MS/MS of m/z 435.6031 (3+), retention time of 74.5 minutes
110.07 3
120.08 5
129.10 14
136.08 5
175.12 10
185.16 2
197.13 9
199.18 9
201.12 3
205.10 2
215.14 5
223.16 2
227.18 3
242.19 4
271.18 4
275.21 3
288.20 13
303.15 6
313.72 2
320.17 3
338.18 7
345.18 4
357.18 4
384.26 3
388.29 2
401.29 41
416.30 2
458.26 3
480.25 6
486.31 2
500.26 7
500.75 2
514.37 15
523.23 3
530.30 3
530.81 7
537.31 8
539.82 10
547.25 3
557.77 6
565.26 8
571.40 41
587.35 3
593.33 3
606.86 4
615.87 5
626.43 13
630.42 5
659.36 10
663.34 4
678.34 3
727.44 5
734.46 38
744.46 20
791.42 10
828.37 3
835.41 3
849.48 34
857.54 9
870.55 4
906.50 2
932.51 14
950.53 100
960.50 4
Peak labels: Imm-Y at 136.08, y1 at 175.12, a2 at 199.18, b2 at 227.18, internal IK at 242.19, y2-17 at 271.18, y2 at 288.20, internal KTD at 345.18, y3-17 at 384.26, y3 at 401.29, internal IKTD at 458.26, y4 at 514.37, y9-18^2 at 530.81, y9^2 at 539.82, y5 at 571.40, y10-18^2 at 587.35, y6 at 734.46, b7 at 791.42, y7 at 849.48, y8 at 950.53
Putative peptide: IIKTDYGLLIR
ID confidence: firm, 99%
Modifications: none; Elemental formula: C61H105N15O16; Calculated monoisotopic mass: 1303.7864 Da; Backbone bonds with an ion: 9 of 10; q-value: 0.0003; Protein match: Semaphorin-3D (Sema3d, Q8BH34); Species: Mus musculus; Measured neutral mass: 1303.787 Da

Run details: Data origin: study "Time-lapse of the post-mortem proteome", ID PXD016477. The sample was sourced from Mus musculus. The proteins had been digested by trypsin. Acquisition instrument: Q Exactive.